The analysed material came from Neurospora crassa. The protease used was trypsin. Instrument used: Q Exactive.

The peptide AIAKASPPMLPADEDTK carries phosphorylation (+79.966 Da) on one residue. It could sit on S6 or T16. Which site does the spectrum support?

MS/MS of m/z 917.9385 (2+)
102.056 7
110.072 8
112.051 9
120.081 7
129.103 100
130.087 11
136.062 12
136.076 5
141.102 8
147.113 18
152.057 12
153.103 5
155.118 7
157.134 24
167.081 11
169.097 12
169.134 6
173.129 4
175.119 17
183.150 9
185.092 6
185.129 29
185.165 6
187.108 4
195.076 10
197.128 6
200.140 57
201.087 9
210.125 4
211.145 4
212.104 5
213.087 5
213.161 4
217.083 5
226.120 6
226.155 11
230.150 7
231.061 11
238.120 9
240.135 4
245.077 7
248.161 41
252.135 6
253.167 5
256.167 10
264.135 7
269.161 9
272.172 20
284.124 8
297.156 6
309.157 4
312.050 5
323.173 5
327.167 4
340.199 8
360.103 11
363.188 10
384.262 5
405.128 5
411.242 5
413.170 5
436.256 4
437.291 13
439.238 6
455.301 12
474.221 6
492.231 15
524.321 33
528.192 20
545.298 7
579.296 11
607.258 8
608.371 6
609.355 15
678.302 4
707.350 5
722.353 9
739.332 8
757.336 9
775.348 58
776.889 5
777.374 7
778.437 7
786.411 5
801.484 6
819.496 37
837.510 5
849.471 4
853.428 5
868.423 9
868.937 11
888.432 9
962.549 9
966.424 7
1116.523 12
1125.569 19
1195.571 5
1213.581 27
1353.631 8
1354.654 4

The site is S6, that is, AIAKAS(ph)PPMLPADEDTK. What is seen for y2+ at 248.161, y7+ at 775.348 and y11+ at 1213.581 fits S6 and does not fit T16.

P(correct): 0.99
Peak annotations: 129.10 y1-H2O+, 775.35 y7+, 248.16 y2+, 524.32 b6-H3PO4+, 185.13 b2+, 1213.58 y11+, 157.13 a2+, 528.19 internal PADED, 147.11 y1+, 492.23 y4+, 437.29 b5-H2O+, 455.30 b5+, 1116.52 y10+, 130.09 y1-NH3+, 579.30 b11++, 360.10 internal DED, 363.19 y3+, 256.17 b3+, 888.43 y8+, 962.55 b10-H3PO4+, 757.34 y7-H2O+, 607.26 y5+, 1353.63 y13-H3PO4+, 284.12 internal PAD, 230.15 y2-H2O+, 102.06 Imm-E, 439.24 internal PPML, 474.22 b9++, 384.26 b4+, 776.89 y15-H3PO4++, 413.17 internal PADE, 1195.57 y11-H2O+, 678.30 y6+, 849.47 b9-H3PO4+